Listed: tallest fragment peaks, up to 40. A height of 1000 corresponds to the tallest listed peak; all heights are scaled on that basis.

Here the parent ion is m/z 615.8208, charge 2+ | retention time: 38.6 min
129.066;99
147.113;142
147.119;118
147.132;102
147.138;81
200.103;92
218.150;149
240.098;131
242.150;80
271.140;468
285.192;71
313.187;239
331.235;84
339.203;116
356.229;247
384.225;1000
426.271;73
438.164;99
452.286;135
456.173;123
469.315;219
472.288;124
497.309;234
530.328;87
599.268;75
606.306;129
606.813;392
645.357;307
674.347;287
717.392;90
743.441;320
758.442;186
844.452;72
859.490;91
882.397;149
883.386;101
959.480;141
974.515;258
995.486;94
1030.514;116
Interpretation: QQDTIDQAIAK (secure)
Elemental formula: C51H87N15O20; Bond coverage: 8 of 10; Neutral mass: 1229.627 Da; Residues the ladder does not order: Q7-A8
Fragment ions: y1 = 147.113 | y2 = 218.150 | y3 = 331.235 | y5 = 530.328 | y6 = 645.357 | y7 = 758.442 | y8 = 859.490 | y9 = 974.515 | b2-17 = 240.098 | b4-17 = 456.173 | b8-18 = 882.397 | b8-17 = 883.386 | b9-18 = 995.486 | precursor-18^2+ = 606.813 | int(QAI) = 313.187 | int(QAIA) = 384.225

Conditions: The sample analysed here came from Streptococcus pneumoniae. Sample conditions: strain: CCUG 17113; material: intact cells (surface-shaved peptides); medium: Columbia agar with 5% horse blood; time: 18 h (stationary phase); extract: trypsin surface shaving; method: Orbitrap Fusion Lumos, DDA. The enzyme used for digestion was trypsin.